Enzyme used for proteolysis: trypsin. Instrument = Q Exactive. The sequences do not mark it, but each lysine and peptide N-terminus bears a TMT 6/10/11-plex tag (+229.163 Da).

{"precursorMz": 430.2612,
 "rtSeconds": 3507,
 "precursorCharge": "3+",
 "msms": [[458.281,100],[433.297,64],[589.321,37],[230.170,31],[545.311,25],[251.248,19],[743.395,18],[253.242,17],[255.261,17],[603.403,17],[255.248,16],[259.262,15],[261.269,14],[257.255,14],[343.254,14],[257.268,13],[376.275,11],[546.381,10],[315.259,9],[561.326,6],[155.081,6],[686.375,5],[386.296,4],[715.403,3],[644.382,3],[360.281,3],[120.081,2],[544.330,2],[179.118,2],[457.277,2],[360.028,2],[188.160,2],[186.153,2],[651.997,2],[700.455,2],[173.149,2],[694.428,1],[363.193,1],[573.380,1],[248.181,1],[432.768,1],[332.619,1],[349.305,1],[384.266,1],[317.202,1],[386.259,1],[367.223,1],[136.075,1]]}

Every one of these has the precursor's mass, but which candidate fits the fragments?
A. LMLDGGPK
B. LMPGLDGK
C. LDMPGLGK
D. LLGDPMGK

Answer: C
Matched ions (b and y): 2 for A, 3 for B, 10 for C and 3 for D.

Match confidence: near certain, 99%
Matched peaks: int. PG (155.081) | intact tag (230.170) | a1 (315.259) | b1 (343.254) | y1 (376.275) | y2 (433.297) | b2 (458.281) | y3 (546.381) | a3 (561.326) | b3 (589.321) | y4 (603.403) | b4 (686.375) | y5 (700.455) | a5 (715.403) | b5 (743.395)